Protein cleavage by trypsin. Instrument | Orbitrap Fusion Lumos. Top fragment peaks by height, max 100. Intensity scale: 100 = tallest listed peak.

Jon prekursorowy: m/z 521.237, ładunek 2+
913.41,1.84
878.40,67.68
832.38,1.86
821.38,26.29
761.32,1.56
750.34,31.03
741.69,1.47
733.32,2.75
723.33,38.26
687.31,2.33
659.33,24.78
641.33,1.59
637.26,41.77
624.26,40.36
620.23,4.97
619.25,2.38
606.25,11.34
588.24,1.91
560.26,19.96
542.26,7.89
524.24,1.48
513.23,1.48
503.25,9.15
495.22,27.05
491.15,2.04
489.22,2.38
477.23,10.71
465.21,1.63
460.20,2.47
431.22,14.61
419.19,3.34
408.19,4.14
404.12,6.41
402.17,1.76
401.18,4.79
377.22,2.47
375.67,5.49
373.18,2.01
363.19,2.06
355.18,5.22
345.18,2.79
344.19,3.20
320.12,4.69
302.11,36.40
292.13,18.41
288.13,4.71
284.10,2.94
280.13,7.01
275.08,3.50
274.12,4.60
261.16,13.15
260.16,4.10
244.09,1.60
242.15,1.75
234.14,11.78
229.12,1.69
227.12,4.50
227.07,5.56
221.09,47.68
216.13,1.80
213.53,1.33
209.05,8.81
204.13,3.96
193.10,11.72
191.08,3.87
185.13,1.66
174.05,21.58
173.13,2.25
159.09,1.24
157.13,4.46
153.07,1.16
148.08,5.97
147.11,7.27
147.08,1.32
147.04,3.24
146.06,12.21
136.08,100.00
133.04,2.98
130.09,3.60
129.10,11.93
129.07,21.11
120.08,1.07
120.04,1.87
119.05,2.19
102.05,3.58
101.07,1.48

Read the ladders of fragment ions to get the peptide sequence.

Taking the precursor at m/z 521.237 with its charge of 2+, we get a neutral mass of 1040.459 Da.

Reading the y ions from the C-terminus, with water plus a proton (19.018) as the start:
y1 147.11: +128.09 = K
y2 234.14: +87.03 = S
y3 363.19: +129.05 = E
y4 477.23: +114.04 = N
y5 637.26: +160.03 = C(+57.02)
y6 750.34: +113.08 = L/I
y7 821.38: +71.04 = A
y8 878.40: +57.02 = G
What remains between the final y ion and the whole peptide (MH+)? 163.07 = Y

b series (read from the N-terminus; start 1.007, a proton):
b2 221.09: +220.08 = possibly G + Y
b3 292.13: +71.04 = A

So the match is YGALC(cam)NESK, and its mass works out to 1040.460 Da. These steps cannot tell L from I.

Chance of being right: 99%
Assigned peaks: 101.07 int. GA-CO; 102.05 immonium E; 129.07 int. GA; 129.10 y1-H2O+; 130.09 y1-NH3+; 133.04 immonium C(cam); 136.08 immonium Y; 147.11 y1+; 157.13 int. AL-CO; 185.13 int. AL; 193.10 a2+; 216.13 y2-H2O+; 221.09 b2+; 234.14 y2+; 242.15 int. GAL; 244.09 int. NE; 274.12 b3-H2O+; 275.08 int. C(cam)N; 292.13 b3+; 345.18 y3-H2O+; 363.19 y3+; 375.67 y6++; 404.12 int. C(cam)NE; 460.20 y4-NH3+; 477.23 y4+; 491.15 int. C(cam)NES; 619.25 y5-H2O+; 620.23 y5-NH3+; 637.26 y5+; 733.32 y6-NH3+; 750.34 y6+; 821.38 y7+; 878.40 y8+